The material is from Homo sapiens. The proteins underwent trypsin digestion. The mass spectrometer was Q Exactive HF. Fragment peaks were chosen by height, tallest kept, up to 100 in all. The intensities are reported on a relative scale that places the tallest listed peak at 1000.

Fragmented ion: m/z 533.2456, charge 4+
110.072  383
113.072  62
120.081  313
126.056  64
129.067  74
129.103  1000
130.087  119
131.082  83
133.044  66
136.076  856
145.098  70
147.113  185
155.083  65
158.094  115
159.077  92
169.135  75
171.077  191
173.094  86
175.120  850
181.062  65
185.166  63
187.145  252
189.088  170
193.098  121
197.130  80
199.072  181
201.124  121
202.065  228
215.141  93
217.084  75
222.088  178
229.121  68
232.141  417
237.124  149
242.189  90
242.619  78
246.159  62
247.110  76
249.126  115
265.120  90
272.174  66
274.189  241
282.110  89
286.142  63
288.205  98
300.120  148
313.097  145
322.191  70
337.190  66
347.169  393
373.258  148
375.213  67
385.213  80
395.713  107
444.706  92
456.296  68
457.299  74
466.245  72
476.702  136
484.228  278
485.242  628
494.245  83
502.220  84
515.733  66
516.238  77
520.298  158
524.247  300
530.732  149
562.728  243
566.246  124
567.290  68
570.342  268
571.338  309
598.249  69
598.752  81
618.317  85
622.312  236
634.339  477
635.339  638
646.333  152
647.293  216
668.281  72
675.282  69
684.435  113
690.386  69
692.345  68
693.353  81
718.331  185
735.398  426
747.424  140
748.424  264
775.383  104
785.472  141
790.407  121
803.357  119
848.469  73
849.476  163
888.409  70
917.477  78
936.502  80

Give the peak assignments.
175.120 (y1), 232.141 (y2), 347.169 (y3), 484.228 (y4), 242.619 (y4++), 647.293 (y5), 718.331 (y6), 476.702 (y8++), 562.728 (y10++), 598.249 (y11++), 242.189 (b2), 690.386 (b6), 158.094 (y1-NH3), 444.706 (y8-CH4SO++), 530.732 (y10-CH4SO++), 566.246 (y11-CH4SO++), 668.281 (y13-H2O++), 917.477 (b9-H2O), 286.142 (VEG internal), 110.072 (imm(H)), 136.076 (imm(Y)), 598.752 (y11++ 13C)

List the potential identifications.
1. LKVEGYSGTAGDSM(ox)AYHN(deam)GR - 99%